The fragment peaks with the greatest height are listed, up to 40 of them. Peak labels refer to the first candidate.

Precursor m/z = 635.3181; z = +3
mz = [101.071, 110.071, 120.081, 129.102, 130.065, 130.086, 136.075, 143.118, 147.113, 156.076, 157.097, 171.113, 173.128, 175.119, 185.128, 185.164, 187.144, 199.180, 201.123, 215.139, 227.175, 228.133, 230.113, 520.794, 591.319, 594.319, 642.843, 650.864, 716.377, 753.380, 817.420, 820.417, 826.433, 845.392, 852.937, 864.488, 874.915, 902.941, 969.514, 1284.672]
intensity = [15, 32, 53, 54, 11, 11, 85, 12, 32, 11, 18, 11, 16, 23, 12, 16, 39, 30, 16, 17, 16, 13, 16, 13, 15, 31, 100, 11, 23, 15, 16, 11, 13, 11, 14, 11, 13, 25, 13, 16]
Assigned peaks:
mz,ion
110.071,immonium H
120.081,immonium F
129.102,a2
157.097,b2
175.119,y1
185.128,internal AL
591.319,y4
594.319,y10++
642.843,y11++
716.377,y12++
902.941,y17++
969.514,y8
1284.672,y11
Sequence: VGDGGSFPFAGALHSK(+114.04)SR
Chance of being right: 0.90
PTMs: a diglycine remnant of ubiquitin on K16 | Molecular formula: C83H126N26O26 | Calculated monoisotopic mass: 1902.9337 Da | Cleavages seen: 8 of 17 | Protein match: Probable pectin methylesterase CGR2 (CGR2, Q9M2Y6) | Measured neutral mass: 1902.932 Da | Residues the ladder does not order: D3-S6, F9-A10, G11-H14, S15-S17

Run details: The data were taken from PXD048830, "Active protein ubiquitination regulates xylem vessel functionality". The sample is from Arabidopsis thaliana. Experimental condition: material: seedling; treatment: dexamethasone (DEX); dose: 10 uM; time: 6 h; medium: Murashige and Skoog medium; extract: ubiquitin remnant (K-ε-GG) peptide immunoprecipitation. The proteins were cleaved with trypsin. The spectra come from Q Exactive Plus, and fragmentation was by HCD.